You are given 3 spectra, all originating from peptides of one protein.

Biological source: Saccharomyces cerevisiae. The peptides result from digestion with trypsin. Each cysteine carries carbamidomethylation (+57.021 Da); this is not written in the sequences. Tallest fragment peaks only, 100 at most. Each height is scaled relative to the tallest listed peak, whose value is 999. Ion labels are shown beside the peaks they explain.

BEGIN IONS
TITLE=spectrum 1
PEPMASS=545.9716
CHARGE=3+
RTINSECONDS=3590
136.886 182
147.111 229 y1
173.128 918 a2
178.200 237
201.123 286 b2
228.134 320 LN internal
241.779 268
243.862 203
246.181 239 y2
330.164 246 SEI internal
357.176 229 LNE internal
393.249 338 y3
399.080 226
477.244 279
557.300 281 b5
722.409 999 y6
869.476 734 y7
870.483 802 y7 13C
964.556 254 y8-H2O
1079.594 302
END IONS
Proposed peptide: SLLNEPLFSEIFVK
Confidence in the match: 99%
Other contenders: n/a

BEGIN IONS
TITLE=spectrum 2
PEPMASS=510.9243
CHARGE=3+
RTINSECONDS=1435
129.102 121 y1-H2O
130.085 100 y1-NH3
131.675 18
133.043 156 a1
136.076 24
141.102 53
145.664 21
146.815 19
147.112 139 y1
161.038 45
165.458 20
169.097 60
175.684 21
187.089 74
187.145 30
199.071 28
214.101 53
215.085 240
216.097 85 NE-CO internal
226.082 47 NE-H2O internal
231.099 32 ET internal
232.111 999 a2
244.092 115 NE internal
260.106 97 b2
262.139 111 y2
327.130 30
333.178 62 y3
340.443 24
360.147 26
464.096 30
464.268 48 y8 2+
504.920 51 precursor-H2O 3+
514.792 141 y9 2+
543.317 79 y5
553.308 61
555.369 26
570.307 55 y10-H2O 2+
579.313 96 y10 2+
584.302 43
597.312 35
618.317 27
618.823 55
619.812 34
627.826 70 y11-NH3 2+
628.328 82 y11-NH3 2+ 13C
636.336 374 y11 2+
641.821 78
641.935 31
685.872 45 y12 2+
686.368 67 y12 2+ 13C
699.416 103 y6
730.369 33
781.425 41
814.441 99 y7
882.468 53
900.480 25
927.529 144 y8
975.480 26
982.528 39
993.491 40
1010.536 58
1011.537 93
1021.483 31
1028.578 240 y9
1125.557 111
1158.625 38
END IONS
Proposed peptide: CVNETLDRPLADK
Confidence in the match: 99%
Other contenders: n/a

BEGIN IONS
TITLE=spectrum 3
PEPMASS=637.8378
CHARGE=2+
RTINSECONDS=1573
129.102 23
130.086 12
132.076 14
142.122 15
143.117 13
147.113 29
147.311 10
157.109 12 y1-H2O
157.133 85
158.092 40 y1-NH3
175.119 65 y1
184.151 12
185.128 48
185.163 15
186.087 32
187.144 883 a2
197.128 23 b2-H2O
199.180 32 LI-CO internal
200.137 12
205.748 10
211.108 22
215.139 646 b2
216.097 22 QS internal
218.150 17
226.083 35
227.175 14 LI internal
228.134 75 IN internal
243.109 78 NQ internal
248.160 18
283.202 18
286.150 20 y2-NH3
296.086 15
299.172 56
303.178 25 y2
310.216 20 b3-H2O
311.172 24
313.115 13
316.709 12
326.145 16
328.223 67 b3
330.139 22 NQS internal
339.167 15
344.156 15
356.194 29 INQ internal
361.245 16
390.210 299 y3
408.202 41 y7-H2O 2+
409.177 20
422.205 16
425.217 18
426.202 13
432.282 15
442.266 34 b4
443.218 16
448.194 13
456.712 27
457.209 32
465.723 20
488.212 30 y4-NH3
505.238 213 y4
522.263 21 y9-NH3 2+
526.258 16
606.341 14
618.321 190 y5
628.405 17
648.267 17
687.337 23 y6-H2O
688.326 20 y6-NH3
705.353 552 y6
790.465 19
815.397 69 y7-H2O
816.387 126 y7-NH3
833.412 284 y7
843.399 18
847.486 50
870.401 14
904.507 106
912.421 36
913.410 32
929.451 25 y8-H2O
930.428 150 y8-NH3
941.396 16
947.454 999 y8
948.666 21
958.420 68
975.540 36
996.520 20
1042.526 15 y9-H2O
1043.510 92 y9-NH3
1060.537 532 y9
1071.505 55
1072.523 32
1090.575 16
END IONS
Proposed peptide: TLINQSIDSQR
Confidence in the match: 99%
Other contenders: n/a

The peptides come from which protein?
rDNA transcriptional regulator POL5 (POL5, P39985).

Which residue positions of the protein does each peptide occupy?
SLLNEPLFSEIFVK (133-146), TLINQSIDSQR (380-390), CVNETLDRPLADK (894-906).

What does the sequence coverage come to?
38/1022 residues (4%).